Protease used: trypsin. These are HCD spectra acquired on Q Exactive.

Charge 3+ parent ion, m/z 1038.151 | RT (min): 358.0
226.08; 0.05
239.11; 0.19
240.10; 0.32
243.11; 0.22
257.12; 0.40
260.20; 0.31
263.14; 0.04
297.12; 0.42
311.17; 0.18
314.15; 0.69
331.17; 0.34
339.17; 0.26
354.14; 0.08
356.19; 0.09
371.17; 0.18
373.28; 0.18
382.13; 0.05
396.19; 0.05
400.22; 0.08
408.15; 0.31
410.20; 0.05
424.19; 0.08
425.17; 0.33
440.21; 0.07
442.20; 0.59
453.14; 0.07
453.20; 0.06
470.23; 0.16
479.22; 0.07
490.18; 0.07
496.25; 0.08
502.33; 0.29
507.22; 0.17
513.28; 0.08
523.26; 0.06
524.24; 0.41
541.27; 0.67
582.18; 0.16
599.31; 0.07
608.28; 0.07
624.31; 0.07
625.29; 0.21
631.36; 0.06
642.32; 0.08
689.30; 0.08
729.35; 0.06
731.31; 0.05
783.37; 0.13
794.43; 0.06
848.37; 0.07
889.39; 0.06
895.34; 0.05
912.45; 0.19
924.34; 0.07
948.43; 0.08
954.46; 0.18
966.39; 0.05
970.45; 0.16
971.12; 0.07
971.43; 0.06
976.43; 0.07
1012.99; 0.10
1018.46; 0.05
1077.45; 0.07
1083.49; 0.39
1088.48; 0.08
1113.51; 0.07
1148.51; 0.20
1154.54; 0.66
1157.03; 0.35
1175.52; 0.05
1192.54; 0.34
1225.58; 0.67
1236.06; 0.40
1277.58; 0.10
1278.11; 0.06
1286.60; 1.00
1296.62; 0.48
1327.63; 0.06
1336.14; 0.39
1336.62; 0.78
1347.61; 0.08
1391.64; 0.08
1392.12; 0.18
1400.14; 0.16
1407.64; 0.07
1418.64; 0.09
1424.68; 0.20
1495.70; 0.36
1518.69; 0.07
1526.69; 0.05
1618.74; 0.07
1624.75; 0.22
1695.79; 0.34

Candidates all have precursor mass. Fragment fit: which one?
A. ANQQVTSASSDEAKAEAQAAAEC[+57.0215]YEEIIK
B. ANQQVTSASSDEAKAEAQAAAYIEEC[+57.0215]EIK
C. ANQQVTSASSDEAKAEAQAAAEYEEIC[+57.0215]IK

Option A.

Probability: 99%
Explained peaks: 243.11 is NQ internal; 257.12 is QQ internal; 260.20 is y(2); 297.12 is b(3)-NH3; 314.15 is b(3); 356.19 is QQV internal; 371.17 is NQQ internal; 373.28 is y(3); 400.22 is EAKA internal; 424.19 is b(4)-H2O; 425.17 is b(4)-NH3; 442.20 is b(4); 453.14 is EC[+57.0215]Y internal; 470.23 is NQQV internal; 502.33 is y(4); 513.28 is a(5); 523.26 is b(5)-H2O; 524.24 is b(5)-NH3; 541.27 is b(5); 582.18 is EC[+57.0215]YE internal; 624.31 is b(6)-H2O; 625.29 is b(6)-NH3; 631.36 is y(5); 642.32 is b(6); 729.35 is b(7); 783.37 is b(8)-NH3; 794.43 is y(6); 912.45 is y(16) 2+; 954.46 is y(7); 971.43 is b(20)-NH3 2+; 1083.49 is y(8); 1113.51 is y(20) 2+; 1148.51 is y(21)-NH3 2+; 1154.54 is y(9); 1157.03 is y(21) 2+; 1192.54 is y(22) 2+; 1225.58 is y(10); 1236.06 is y(23) 2+; 1277.58 is y(24)-H2O 2+; 1286.60 is y(24) 2+; 1296.62 is y(11); 1336.14 is y(25) 2+; 1391.64 is y(26)-NH3 2+; 1400.14 is y(26) 2+; 1407.64 is y(12)-NH3; 1424.68 is y(12); 1495.70 is y(13); 1624.75 is y(14); 1695.79 is y(15)